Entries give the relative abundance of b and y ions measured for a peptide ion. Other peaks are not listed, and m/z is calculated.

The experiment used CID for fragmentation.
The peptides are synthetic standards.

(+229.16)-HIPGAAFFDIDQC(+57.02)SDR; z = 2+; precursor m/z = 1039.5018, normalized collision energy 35
367.229;220 [b1] 480.313;430 [b2]
537.209;10 [y4] 577.366;10 [b3]
593.316;10 [b9^2+] 634.387;20 [b4]
665.267;330 [y5] 705.424;50 [b5]
707.372;10 [b11^2+] 722.812;30 [y12^2+]
776.462;30 [b6] 780.294;40 [y6]
799.849;20 [y14^2+] 856.391;10 [y15^2+]
893.378;320 [y7] 923.530;50 [b7]
952.446;30 [b15^2+] 1008.405;80 [y8]
1070.599;20 [b8] 1155.474;30 [y9]
1185.625;180 [b9] 1298.709;20 [b10]
1302.542;50 [y10] 1373.579;50 [y11]
1413.736;200 [b11] 1444.616;20 [y12]
1501.638;30 [y13] 1598.690;1000 [y14]
1711.774;60 [y15] 1903.885;80 [b15]

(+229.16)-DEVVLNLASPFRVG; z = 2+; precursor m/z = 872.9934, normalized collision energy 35
331.209;20 [y3] 345.197;373 [b1]
474.240;471 [b2] 478.277;20 [y4]
573.308;510 [b3] 575.330;274 [y5]
586.843;39 [y11^2+] 636.377;20 [y12^2+]
662.362;294 [y6] 672.377;627 [b4]
700.898;98 [y13^2+] 733.399;274 [y7]
785.461;1000 [b5] 835.477;726 [b13^2+]
846.483;216 [y8] 899.504;353 [b6]
960.526;333 [y9] 1012.588;353 [b7]
1073.610;490 [y10] 1083.625;353 [b8]
1170.657;255 [b9] 1172.679;471 [y11]
1271.747;333 [y12] 1400.790;353 [y13]
1414.778;20 [b11] 1570.879;39 [b12]

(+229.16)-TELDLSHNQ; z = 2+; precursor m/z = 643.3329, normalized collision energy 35
243.109;10 [y4^2+] 261.119;60 [y2]
331.218;10 [b1] 398.178;90 [y3]
460.260;40 [b2] 478.228;20 [y8^2+]
485.210;70 [y4] 513.277;270 [b7^2+]
570.298;1000 [b8^2+] 573.345;40 [b3]
598.294;200 [y5] 688.371;300 [b4]
713.321;30 [y6] 801.456;120 [b5]
826.405;20 [y7] 888.488;220 [b6]
1025.547;100 [b7] 1139.589;10 [b8]

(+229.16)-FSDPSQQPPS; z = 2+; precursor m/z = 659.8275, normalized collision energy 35
203.103;60 [y2] 300.155;590 [y3]
428.214;80 [y4] 464.271;10 [b2]
579.298;40 [b3] 643.305;20 [y6]
740.357;20 [y7] 855.384;20 [y8]
891.441;160 [b6] 1019.500;1000 [b7]

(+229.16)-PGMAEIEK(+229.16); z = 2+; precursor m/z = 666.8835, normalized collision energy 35
327.223;20 [b1] 374.226;20 [y4^2+]
376.276;1000 [y1] 384.244;280 [b2]
475.265;30 [y6^2+] 503.776;20 [y7^2+]
505.318;540 [y2] 515.285;590 [b3]
586.322;460 [b4] 618.402;970 [y3]
715.365;1000 [b5] 747.445;510 [y4]
818.482;750 [y5] 828.449;420 [b6]
949.523;230 [y6] 957.491;750 [b7]
1006.544;210 [y7]

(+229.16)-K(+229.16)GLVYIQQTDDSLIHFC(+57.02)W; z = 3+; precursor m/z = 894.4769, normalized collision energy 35
365.128;143 [y2] 379.270;143 [b3^2+]
428.805;214 [b4^2+] 510.336;357 [b5^2+]
512.196;71 [y3] 566.878;500 [b6^2+]
630.908;714 [b7^2+] 649.255;429 [y4]
694.937;357 [b8^2+] 745.461;214 [b9^2+]
757.534;71 [b3] 762.339;143 [y5]
802.974;571 [b10^2+] 856.602;143 [b4]
860.488;357 [b11^2+] 904.004;357 [b12^2+]
960.546;786 [b13^2+] 962.455;214 [y7]
1017.088;1000 [b14^2+] 1019.665;214 [b5]
1077.482;143 [y8] 1085.617;214 [b15^2+]
1132.749;214 [b6] 1159.151;71 [b16^2+]
1192.509;71 [y9] 1260.808;71 [b7]
1293.557;143 [y10]

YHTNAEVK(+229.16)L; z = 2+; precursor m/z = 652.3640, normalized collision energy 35
301.130;590 [b2] 402.177;120 [b3]
408.188;10 [b7^2+] 451.779;10 [y6^2+]
489.360;290 [y2] 502.303;20 [y7^2+]
516.220;70 [b4] 570.832;110 [y8^2+]
587.257;1000 [b5] 588.428;920 [y3]
716.300;100 [b6] 717.471;280 [y4]
788.508;130 [y5] 815.368;140 [b7]
902.551;260 [y6] 1003.599;640 [y7]

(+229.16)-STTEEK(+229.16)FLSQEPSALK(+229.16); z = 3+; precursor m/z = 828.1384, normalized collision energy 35
317.202;20 [b1] 372.744;10 [y5^2+]
376.276;140 [y1] 418.250;20 [b2]
489.360;70 [y2] 519.298;20 [b3]
560.397;50 [y3] 567.824;110 [b6^2+]
641.358;230 [b7^2+] 647.429;70 [y4]
648.340;100 [b4] 697.900;340 [b8^2+]
741.416;170 [b9^2+] 744.482;1000 [y5]
777.383;400 [b5] 805.445;210 [b10^2+]
853.516;160 [y11^2+] 869.967;840 [b11^2+]
873.524;130 [y6] 918.493;150 [b12^2+]
962.009;40 [b13^2+] 982.559;50 [y13^2+]
997.528;60 [b14^2+] 1001.583;50 [y7]
1033.083;50 [y14^2+] 1054.070;60 [b15^2+]
1083.607;80 [y15^2+] 1088.615;210 [y8]
1134.641;20 [b6] 1201.699;70 [y9]
1281.709;10 [b7] 1348.767;30 [y10]
1394.793;30 [b8] 1481.825;20 [b9]
1609.884;10 [b10] 1738.926;40 [b11]

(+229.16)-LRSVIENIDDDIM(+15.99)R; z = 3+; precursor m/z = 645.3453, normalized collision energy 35
435.238;167 [y3] 464.295;111 [b6^2+]
521.316;111 [b7^2+] 550.265;167 [y4]
577.858;167 [b8^2+] 635.372;333 [b9^2+]
665.292;56 [y5] 692.885;500 [b10^2+]
750.399;1000 [b11^2+] 780.319;111 [y6]
806.941;56 [b12^2+] 880.458;111 [b13^2+]

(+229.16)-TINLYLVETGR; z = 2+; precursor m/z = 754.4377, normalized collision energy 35
232.140;67 [y2] 331.218;567 [b1]
333.188;1000 [y3] 444.302;500 [b2]
462.231;267 [y4] 475.769;67 [y8^2+]
532.790;33 [y9^2+] 558.345;667 [b3]
561.299;300 [y5] 589.332;100 [y10^2+]
671.429;833 [b4] 674.383;433 [y6]
834.492;700 [b5] 837.446;567 [y7]
947.576;733 [b6] 950.531;333 [y8]
1046.645;533 [b7] 1064.573;533 [y9]
1175.687;433 [b8] 1177.658;867 [y10]
1276.735;33 [b9] 1333.756;100 [b10]

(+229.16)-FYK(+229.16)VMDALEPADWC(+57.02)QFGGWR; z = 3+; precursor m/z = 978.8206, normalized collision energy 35
377.239;50 [b1] 418.220;10 [y3]
449.284;40 [b3^2+] 455.703;30 [y7^2+]
475.241;50 [y4] 498.818;60 [b4^2+]
540.302;30 [b2] 548.743;10 [y8^2+]
564.338;60 [b5^2+] 606.256;10 [y9^2+]
622.310;940 [y5] 657.370;290 [b7^2+]
690.301;80 [y11^2+] 713.912;380 [b8^2+]
750.368;50 [y6] 754.822;20 [y12^2+]
778.433;1000 [b9^2+] 811.364;20 [y13^2+]
826.960;110 [b10^2+] 846.883;60 [y14^2+]
862.478;70 [b11^2+] 897.560;40 [b3]
904.396;30 [y15^2+] 910.399;130 [y7]
919.992;190 [b12^2+] 996.628;20 [b4]
1019.451;10 [y17^2+] 1093.047;30 [b14^2+]
1096.478;240 [y8] 1127.669;20 [b5]
1157.076;50 [b15^2+] 1198.080;10 [y18^2+]
1211.505;80 [y9] 1242.696;50 [b6]
1259.121;30 [b17^2+] 1279.612;40 [y19^2+]
1282.542;50 [y10] 1287.632;20 [b18^2+]
1313.733;30 [b7] 1379.595;510 [y11]
1380.671;340 [b19^2+] 1426.817;40 [b8]
1508.638;70 [y12] 1555.859;110 [b9]
1692.759;120 [y14] 1807.786;10 [y15]